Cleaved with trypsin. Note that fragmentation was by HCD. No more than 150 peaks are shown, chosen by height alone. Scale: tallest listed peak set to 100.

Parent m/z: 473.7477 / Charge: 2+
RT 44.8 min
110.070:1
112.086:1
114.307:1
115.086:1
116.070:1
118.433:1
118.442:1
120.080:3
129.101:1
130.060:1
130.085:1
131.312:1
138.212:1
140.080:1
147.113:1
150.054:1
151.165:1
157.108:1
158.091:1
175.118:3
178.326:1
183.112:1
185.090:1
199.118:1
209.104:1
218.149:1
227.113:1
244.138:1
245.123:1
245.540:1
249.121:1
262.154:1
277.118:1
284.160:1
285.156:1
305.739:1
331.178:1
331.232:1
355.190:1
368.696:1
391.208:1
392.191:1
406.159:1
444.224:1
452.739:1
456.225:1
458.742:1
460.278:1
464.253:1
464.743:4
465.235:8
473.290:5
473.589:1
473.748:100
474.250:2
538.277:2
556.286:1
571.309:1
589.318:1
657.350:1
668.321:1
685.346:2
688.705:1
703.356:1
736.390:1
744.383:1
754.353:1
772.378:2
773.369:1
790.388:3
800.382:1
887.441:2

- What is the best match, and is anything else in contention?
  {"RSFFFSR": "near certain"}

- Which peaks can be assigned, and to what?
  precursor 2+ at 473.75; precursor-NH3 2+ at 465.24; precursor-H2O 2+ at 464.74; y6 at 790.39; imm(F) at 120.08; y1 at 175.12; b6 at 772.38; b5 at 685.35; precursor 2+ isotope at 474.25; b4 at 538.28; y1-NH3 at 158.09; y5 at 703.36; y2-NH3 at 245.12; a6 at 744.38; y1-H2O at 157.11; a5 at 657.35; b3 at 391.21; y3-NH3 at 392.19; imm(R-NH3) at 112.09; y6-NH3 at 773.37; b2-NH3 at 227.11; y4 at 556.29; b5-NH3 at 668.32; y2 at 262.15; b2 at 244.14

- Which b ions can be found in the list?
  b2, b3, b4, b5 and b6.